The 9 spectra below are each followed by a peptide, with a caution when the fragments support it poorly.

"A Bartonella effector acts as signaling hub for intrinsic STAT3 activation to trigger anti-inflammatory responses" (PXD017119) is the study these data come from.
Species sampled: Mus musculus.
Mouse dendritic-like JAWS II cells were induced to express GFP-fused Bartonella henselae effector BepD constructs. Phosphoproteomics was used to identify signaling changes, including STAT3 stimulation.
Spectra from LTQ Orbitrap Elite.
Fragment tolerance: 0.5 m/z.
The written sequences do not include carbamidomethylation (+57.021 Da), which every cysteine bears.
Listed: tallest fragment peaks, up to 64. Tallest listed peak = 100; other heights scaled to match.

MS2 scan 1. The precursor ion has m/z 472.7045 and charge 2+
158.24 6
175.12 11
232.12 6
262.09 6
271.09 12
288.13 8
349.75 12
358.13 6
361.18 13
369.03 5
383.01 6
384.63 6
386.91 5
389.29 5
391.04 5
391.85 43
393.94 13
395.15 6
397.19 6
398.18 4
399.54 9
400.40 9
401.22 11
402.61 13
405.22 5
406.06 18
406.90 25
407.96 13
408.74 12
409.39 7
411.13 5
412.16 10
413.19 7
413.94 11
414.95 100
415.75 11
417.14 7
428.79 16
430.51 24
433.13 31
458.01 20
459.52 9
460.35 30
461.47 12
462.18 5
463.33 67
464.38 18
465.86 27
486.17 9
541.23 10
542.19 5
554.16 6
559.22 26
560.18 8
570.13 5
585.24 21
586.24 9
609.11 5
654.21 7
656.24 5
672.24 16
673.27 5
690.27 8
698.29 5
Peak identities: 175.12 -> y1 +R; 262.09 -> y2 +S; 361.18 -> y3 +V; 288.13 -> b2 +MR; 417.14 -> b3 +E; 559.22 -> y5-H3PO4; 271.09 -> b2-NH3; 486.17 -> b4-H3PO4; 585.24 -> b5-H3PO4; 672.24 -> b6-H3PO4; 389.29 -> a3; 463.33 -> parent-H2O^2+; 560.18 -> y5-H3PO4 M+1; 586.24 -> b5-H3PO4 M+1; 673.27 -> b6-H3PO4 M+1
Call: MRES(+79.97)VSR
Estimated confidence: 95%
Could also be: none found
Monoisotopic mass: 943.3947 Da; Precursor error: -0.2 ppm; Protein: RAF proto-oncogene serine/threonine-protein kinase (Raf1, Q99N57); Protein positions: 217-223

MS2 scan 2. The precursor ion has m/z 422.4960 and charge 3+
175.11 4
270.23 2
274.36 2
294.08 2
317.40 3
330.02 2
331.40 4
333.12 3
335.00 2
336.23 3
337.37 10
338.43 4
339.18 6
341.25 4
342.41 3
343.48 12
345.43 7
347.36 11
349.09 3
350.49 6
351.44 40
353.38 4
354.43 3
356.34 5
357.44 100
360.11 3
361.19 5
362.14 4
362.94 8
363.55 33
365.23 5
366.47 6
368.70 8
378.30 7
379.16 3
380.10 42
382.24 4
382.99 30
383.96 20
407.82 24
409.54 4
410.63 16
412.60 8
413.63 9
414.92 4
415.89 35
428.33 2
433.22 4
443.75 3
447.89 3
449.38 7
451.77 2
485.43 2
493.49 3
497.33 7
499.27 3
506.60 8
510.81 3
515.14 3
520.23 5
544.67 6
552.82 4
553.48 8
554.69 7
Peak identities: 175.11 -> y1 +R; 380.10 -> y8^3+; 412.60 -> y6-H3PO4^2+; 368.70 -> b5-H2O^2+; 357.44 -> b6-H3PO4^2+
Call: KKSY(+79.97)S(+79.97)GVT(+79.97)R
Estimated confidence: 60%
Could also be: KKS(+79.97)YS(+79.97)GVT(+79.97)R [30%]; KKS(+79.97)Y(+79.97)SGVT(+79.97)R [10%]
Protein: Septin-9 (Septin9, Q80UG5); Protein positions: 2-10

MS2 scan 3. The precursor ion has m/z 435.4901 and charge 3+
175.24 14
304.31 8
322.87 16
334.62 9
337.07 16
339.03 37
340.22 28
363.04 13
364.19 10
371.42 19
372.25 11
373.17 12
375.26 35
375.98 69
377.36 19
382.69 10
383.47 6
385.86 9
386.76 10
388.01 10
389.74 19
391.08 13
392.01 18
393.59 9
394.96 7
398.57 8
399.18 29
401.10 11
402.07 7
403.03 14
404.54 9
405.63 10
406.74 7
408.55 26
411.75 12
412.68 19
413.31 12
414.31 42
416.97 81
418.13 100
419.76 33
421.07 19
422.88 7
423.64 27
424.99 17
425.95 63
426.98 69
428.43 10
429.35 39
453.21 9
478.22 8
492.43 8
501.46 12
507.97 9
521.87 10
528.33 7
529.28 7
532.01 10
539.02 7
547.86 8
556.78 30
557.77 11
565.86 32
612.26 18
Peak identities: none made
Call: no confident match

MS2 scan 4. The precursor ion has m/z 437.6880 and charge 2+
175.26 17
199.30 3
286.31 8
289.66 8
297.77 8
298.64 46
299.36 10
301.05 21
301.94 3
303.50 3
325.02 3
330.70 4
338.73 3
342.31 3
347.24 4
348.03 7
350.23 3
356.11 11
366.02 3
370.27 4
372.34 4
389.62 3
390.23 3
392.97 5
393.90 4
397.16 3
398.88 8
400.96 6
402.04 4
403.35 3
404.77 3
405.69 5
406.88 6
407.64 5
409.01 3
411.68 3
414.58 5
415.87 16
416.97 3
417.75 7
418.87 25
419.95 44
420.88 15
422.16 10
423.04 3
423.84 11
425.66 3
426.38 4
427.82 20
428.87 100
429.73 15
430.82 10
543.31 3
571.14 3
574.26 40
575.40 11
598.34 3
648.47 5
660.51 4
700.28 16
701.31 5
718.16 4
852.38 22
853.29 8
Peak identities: 356.11 -> y2 +T(+79.97)R; 419.95 -> b5; 175.26 -> y1 or b2; 700.28 -> y6 or b7; 428.87 -> parent-H2O^2+; 420.88 -> b5 M+1
Call: SSSSAVT(+79.97)R
Estimated confidence: 65%
Could also be: SSS(+79.97)SAVTR [15%]; SSSS(+79.97)AVTR [5%]

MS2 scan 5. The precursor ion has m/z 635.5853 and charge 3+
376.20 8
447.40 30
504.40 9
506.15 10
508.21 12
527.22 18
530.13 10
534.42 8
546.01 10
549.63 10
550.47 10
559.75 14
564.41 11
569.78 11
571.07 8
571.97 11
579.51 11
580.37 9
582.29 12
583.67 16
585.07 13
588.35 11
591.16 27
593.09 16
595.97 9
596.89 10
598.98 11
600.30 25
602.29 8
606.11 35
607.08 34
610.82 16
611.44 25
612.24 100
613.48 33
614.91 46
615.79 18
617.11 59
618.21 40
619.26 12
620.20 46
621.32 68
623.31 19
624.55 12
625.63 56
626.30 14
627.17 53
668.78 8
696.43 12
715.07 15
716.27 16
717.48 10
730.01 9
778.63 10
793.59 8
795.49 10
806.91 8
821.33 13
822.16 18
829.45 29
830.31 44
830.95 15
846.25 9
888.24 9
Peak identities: none made
Call: none found

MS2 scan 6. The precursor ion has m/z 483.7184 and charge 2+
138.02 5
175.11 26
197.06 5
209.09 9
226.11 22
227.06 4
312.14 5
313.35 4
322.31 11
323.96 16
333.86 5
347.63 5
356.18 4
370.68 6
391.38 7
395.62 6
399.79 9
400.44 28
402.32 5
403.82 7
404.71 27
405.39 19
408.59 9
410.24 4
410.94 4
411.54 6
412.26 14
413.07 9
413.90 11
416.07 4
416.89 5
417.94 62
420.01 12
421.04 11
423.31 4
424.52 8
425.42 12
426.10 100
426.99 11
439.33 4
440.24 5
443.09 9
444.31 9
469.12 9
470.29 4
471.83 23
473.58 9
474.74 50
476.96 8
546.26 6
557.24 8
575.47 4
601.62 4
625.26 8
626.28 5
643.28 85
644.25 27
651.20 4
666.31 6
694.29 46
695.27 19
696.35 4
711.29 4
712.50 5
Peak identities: 175.11 -> y1 +R; 312.14 -> y2 +H; 546.26 -> y4 +SF; 643.28 -> y5 +P; 322.31 -> y5^2+; 400.44 -> y6^2+ +R; 323.96 -> b2 +S(+79.97)R; 625.26 -> y5-H2O; 226.11 -> b2-H3PO4; 410.24 -> b4-H3PO4; 557.24 -> b5-H3PO4; 694.29 -> b6-H3PO4; 474.74 -> parent-H2O^2+; 644.25 -> y5 M+1; 695.27 -> b6-H3PO4 M+1
Call: S(+79.97)RPSFHR
Estimated confidence: 99%
Could also be: none found
Monoisotopic mass: 965.4233 Da; Precursor error: -1.1 ppm; Protein: Apolipoprotein B receptor (Apobr, Q8VBT6); Protein positions: 859-865

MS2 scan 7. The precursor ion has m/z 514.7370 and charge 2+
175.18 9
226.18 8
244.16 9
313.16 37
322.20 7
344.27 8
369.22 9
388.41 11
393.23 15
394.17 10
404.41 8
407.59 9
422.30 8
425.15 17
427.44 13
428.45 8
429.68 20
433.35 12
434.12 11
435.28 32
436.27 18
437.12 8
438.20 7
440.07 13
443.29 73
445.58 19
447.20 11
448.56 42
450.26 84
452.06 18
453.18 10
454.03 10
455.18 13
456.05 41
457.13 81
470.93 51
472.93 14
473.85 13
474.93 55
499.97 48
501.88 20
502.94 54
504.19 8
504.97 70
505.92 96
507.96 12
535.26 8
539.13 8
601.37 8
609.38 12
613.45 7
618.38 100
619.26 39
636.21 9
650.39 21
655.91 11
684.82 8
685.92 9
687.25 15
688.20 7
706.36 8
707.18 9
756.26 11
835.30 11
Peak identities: none made
Call: no reliable match

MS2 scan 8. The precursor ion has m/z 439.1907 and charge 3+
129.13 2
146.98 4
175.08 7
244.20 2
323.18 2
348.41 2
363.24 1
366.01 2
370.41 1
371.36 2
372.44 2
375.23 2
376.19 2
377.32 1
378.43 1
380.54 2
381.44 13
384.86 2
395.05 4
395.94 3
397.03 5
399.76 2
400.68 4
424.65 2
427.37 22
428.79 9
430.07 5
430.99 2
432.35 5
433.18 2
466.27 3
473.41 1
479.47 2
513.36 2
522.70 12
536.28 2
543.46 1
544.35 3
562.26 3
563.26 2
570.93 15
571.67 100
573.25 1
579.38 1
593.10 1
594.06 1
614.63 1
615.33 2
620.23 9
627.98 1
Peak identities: none made
Call: unidentified

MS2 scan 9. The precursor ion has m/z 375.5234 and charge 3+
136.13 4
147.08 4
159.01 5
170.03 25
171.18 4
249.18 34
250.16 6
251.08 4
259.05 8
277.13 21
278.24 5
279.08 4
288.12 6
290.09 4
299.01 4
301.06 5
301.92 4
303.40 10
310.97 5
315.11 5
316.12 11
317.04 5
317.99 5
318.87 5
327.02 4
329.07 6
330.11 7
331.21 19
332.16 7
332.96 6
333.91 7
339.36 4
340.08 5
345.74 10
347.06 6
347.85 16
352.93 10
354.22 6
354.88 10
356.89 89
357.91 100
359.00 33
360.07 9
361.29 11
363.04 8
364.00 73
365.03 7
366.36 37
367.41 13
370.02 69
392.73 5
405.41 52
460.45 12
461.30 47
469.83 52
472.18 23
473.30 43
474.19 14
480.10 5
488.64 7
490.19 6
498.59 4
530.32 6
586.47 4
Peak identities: 331.21 -> y2 +RR; 469.83 -> y8^2+; 361.29 -> y6-H2O^2+
Call: SVAQLAGS(+79.97)RR
Estimated confidence: 75%
Could also be: S(+79.97)VAQLAGSRR [10%]
Protein: Pleckstrin homology domain-containing family O member 1 (Plekho1, Q9JIY0); Protein positions: 213-222